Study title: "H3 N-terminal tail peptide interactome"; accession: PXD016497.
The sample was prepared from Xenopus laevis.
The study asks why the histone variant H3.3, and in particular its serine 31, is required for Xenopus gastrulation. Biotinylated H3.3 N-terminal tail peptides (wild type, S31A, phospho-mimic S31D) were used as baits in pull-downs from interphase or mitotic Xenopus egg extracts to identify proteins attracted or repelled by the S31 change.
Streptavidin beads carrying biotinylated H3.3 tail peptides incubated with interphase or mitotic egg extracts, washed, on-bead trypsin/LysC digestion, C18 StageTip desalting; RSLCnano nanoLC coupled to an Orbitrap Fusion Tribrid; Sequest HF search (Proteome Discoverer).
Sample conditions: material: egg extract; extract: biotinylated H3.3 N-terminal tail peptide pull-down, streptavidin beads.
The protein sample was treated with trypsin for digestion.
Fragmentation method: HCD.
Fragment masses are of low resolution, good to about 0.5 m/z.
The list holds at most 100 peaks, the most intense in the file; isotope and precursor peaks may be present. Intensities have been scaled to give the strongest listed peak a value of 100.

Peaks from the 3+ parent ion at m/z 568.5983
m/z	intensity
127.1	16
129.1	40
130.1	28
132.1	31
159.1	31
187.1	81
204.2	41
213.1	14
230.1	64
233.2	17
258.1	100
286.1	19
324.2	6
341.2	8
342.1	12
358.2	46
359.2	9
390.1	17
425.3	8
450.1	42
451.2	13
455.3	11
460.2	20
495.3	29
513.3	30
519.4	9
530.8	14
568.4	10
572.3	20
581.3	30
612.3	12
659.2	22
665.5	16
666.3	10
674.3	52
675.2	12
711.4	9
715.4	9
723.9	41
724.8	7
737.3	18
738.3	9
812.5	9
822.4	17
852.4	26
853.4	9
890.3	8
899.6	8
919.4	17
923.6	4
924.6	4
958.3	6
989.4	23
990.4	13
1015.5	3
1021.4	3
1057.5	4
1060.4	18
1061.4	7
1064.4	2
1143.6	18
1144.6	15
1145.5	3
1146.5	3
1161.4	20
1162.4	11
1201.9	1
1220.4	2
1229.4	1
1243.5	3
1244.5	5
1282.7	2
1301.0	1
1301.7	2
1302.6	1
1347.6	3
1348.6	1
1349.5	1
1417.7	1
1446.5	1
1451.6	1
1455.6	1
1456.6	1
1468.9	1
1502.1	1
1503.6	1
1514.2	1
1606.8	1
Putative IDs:
- AWVWTAHDFAEGEGK | 99%
Modifications: none; Formula: C79H106N20O23; Precursor mass error: -0.5 ppm; Cleavages seen: 9 of 14; Neutral mass: 1702.773 Da; Residues whose order the peaks leave open: A1-W2, H7-D8, F9-A10, G12-E13, G14-K15
Peaks accounted for:
258.1: b2
187.1: y2-NH3
230.1: a2
674.3: y12(2+)
358.2: b6(2+)
450.1: y12(3+)
723.9: y13(2+)
204.2: y2
129.1: y1-H2O
159.1: immonium W
581.3: y11(2+)
495.3: y9(2+)
852.4: y8 or b7
989.4: y9
572.3: y11-H2O(2+) or y6-H2O
1161.4: y11
1060.4: y10
737.3: y7
390.1: y4
665.5: y12-H2O(2+)
530.8: y10(2+)
990.4: y9+i
1162.4: y11+i
519.4: y5
738.3: y7+i
715.4: b6
1061.4: y10+i
1347.6: y12
1348.6: y12+i